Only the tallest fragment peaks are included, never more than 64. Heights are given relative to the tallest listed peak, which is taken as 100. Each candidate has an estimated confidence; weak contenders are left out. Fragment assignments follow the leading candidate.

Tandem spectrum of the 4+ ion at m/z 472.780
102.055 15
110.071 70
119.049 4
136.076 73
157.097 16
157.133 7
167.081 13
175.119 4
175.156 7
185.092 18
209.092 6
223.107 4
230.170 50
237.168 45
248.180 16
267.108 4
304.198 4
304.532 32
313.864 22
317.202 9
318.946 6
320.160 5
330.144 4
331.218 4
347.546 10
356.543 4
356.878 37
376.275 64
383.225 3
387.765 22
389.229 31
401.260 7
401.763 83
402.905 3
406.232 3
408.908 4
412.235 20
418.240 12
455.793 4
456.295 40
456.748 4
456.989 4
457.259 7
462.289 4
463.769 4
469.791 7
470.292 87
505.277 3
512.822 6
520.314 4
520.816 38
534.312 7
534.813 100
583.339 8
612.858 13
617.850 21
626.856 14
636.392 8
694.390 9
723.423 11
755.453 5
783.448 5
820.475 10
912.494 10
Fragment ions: {"Imm-E": 102.055, "Imm-H": 110.071, "Imm-Y": 136.076, "int PS-CO": 157.097, "int PS-H2O": 167.081, "int PS": 185.092, "cleaved tag": 230.170, "y2 2+": 237.168, "int HE": 267.108, "b4 3+": 313.864, "b1": 331.218, "b5 3+": 356.878, "y1": 376.275, "b6 3+": 389.229, "b3 2+": 401.763, "b7 3+": 418.240, "b4 2+": 470.292, "b5 2+": 534.813, "b6 2+": 583.339, "b7-H2O 2+": 617.850, "b7 2+": 626.856, "y3": 636.392, "y4": 723.423, "y5": 820.475}
Peptide call: (tmt)-TNK(tmt)HEPSYPK(tmt) (confidence 0.99)
Molecular formula: C77[13C]12H141N18[15N]3O23
Intensity explained: 69%
Bond coverage: 8 of 9
From protein: Adenylyl cyclase beta (PF3D7_0802600, C0H4R1)
Residues: 1376-1385
Taxon: Plasmodium falciparum
Neutral mass: 1887.091 Da
Termini: one end was not made by the enzyme
Order taken from the database: N2-K3

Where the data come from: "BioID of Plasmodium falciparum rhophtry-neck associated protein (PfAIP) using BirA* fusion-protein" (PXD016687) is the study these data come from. organism=Plasmodium falciparum. The study characterises the rhoptry protein ARO and its interacting protein AIP in Plasmodium falciparum and their role in red blood cell invasion. Proximity biotinylation (DiQ-BioID) was used: parasites expressing PfAIP-2xFKBP-GFP and a mCherry-FRB-BirA* ligase were split into rapalog-treated and untreated cultures, biotinylated proteins were enriched and compared by TMT labelling. The sample: material: schizont-infected erythrocytes; genotype: PfAIP-2xFKBP-GFP with mCherry-FRB-BirA* ligase; extract: streptavidin enrichment of biotinylated proteins; method: TMT labelling, nanoLC-MS/MS Q Exactive Plus, positive DDA; mixed samples: rapalog-treated and untreated. Proteolysis: trypsin.